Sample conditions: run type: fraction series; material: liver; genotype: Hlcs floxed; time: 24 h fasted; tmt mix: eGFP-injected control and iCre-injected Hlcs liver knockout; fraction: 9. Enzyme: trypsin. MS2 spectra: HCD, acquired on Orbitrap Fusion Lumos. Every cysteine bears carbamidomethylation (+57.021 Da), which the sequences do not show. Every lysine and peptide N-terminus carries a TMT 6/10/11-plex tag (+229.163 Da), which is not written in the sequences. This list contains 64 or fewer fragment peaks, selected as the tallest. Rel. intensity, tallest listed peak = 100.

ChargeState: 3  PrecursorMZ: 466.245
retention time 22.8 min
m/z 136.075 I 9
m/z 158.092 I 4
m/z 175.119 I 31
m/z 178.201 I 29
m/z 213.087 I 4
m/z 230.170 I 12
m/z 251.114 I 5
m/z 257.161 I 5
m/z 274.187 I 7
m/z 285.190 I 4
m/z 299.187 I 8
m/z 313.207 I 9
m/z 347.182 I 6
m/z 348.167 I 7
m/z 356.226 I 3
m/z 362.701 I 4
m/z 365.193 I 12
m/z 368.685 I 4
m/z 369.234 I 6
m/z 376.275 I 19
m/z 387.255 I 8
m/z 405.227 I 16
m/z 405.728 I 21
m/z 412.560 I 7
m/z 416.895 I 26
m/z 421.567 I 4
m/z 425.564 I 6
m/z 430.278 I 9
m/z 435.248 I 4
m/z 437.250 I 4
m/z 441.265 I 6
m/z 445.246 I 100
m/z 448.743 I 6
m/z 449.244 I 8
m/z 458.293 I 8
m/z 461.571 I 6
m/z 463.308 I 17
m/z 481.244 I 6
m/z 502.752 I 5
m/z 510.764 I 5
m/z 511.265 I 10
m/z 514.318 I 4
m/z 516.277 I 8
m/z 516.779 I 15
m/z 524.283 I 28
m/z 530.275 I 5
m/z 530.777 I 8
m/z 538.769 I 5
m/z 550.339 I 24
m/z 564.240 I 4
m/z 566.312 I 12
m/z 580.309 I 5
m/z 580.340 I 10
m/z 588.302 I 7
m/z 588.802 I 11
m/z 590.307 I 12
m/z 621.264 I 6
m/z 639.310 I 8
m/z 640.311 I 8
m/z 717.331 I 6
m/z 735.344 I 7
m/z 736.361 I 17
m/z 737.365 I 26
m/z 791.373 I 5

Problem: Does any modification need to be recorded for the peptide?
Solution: Yes. Modification entry: oxidation on M1.

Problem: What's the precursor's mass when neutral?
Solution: The m/z less the proton mass (1.00728), all multiplied by 3, is 1395.713 Da.

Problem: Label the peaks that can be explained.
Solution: 175.119 = y1; 524.283 = y4; 736.361 = y6; 230.170 = cleaved tag; 136.075 = immonium Y; 639.310 = y5; 274.187 = y2; 441.265 = b2-CH4SO; 257.161 = y2-NH3; 510.764 = y8++; 437.250 = y3; 158.092 = y1-NH3; 368.685 = y6++

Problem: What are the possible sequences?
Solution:
1) M(+15.99)QRPDSYVR, probability 99%

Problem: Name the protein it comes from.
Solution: (Lyso)-N-acylphosphatidylethanolamine lipase (Abhd4, Q8VD66), residues 303 to 311.

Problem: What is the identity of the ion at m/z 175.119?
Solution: The annotation at m/z 175.119 is y1, which stands for the last residue (R), charge 1+.

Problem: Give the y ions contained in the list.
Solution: y1, y2, y3, y4, y5, y6 and y8.

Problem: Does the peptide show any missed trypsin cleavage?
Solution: Count: 0.